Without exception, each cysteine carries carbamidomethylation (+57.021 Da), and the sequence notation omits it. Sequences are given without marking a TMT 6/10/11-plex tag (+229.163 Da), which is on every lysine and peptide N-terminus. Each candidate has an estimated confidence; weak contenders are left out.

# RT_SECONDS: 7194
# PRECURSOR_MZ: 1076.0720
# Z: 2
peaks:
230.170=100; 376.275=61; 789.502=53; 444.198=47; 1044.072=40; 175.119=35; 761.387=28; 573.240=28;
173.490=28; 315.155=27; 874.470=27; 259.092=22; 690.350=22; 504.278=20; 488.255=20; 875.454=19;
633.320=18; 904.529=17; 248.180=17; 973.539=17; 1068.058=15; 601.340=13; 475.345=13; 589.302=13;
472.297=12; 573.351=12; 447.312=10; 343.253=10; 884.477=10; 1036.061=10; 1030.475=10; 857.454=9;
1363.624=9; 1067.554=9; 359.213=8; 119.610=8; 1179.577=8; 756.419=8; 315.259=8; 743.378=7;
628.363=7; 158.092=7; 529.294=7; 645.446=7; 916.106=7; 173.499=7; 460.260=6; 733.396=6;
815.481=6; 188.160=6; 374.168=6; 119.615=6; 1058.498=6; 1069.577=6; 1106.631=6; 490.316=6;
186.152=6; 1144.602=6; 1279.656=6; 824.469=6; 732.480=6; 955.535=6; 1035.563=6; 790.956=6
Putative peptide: LEEAGGATSVQIEM(+15.99)NK
Conf.: fairly high
Other possibilities: none
Chemical formula: C85[13C]8H157N21[15N]2O32S | Precursor mass error: -0.0 ppm | Explained intensity: 31% | Measured neutral mass: 2150.129 Da | Order not shown by the fragments: A4-A7, T8-V10, Q11-M14
Matched peaks: 230.170 = whole tag; 376.275 = y1; 1044.072 = prec-CH4SO²⁺; 1068.058 = prec-NH3²⁺ 13C; 601.340 = b3; 472.297 = b2; 573.351 = y3-CH4SO; 343.253 = b1; 857.454 = b7; 1067.554 = prec-NH3²⁺; 315.259 = a1; 815.481 = y5-CH4SO; 490.316 = y2; 1144.602 = b10

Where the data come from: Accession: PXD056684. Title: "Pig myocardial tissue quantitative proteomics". The sample material stems from Sus scrofa domesticus. Sample conditions: strain: Large White; material: myocardial tissue. Proteolytic enzyme: trypsin. Fragmentation was carried out by HCD, with Orbitrap Fusion as the instrument.